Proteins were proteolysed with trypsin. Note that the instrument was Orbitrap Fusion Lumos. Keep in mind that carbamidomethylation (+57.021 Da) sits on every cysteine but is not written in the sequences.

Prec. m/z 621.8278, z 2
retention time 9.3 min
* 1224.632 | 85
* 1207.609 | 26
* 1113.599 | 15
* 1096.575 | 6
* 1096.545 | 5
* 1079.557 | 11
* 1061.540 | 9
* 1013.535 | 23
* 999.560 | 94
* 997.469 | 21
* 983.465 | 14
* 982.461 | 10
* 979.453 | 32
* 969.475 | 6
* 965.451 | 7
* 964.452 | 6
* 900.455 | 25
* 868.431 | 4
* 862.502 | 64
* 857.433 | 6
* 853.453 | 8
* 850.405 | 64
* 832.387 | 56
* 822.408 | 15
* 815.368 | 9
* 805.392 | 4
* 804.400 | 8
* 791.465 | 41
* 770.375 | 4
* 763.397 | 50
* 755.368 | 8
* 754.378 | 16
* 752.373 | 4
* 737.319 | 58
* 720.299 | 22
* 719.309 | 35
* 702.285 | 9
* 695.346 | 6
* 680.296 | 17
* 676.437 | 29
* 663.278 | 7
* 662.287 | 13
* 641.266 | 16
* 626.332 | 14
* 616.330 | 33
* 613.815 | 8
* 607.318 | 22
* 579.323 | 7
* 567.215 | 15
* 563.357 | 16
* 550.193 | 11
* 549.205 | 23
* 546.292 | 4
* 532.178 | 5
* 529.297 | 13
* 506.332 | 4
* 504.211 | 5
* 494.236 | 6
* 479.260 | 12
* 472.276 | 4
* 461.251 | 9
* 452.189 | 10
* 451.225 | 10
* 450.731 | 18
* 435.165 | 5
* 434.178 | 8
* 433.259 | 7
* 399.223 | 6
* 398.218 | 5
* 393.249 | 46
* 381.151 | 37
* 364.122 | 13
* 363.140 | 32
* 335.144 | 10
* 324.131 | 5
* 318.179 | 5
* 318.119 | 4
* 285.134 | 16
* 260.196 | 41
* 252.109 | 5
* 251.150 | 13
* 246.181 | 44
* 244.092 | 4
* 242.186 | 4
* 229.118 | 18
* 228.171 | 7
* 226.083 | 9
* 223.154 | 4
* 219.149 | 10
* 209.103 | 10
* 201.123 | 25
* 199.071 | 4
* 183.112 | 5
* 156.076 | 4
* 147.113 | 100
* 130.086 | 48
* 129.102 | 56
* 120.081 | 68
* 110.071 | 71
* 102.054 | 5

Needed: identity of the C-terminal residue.
Residue: lysine (K).

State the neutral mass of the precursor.
Applying (m/z − 1.00728) × 2 yields 1241.641 Da.

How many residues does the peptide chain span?
It contains 11 residues.

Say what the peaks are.
147.113 y1+ +K | 246.181 y2+ +V | 393.249 y3+ +F | 506.332 y4+ +I | 563.357 y5+ +G | 676.437 y6+ +L | 791.465 y7+ +D | 862.502 y8+ +A | 999.560 y9+ +H | 1113.599 y10+ +N | 244.092 b2+ +EN | 381.151 b3+ +H | 452.189 b4+ +A | 567.215 b5+ +D | 680.296 b6+ +L | 737.319 b7+ +G | 850.405 b8+ +I | 997.469 b9+ +F | 1096.545 b10+ +V | 129.102 y1-H2O+ | 130.086 y1-NH3+ | 228.171 y2-H2O+ | 1096.575 y10-NH3+ | 226.083 b2-H2O+ | 363.140 b3-H2O+ | 364.122 b3-NH3+ | 434.178 b4-H2O+ | 435.165 b4-NH3+ | 549.205 b5-H2O+ | 550.193 b5-NH3+ | 662.287 b6-H2O+ | 663.278 b6-NH3+ | 719.309 b7-H2O+ | 720.299 b7-NH3+ | 832.387 b8-H2O+ | 979.453 b9-H2O+ | 102.054 a1+ | 822.408 a8+ | 969.475 a9+ | 201.123 internal DL-CO | 209.103 internal HA | 229.118 internal DL | 252.109 internal NH | 318.179 internal GIF | 324.131 internal HAD | 399.223 internal DLGI | 110.071 immonium H | 120.081 immonium F

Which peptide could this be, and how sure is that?
1. ENHADLGIFVK (confidence 0.99)

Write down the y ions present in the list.
y1, y2, y3, y4, y5, y6, y7, y8, y9 and y10.

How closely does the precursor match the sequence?
Calculation gives m/z 621.8275, hence an error of +0.5 ppm.

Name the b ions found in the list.
b2, b3, b4, b5, b6, b7, b8, b9 and b10.

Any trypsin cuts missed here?
None.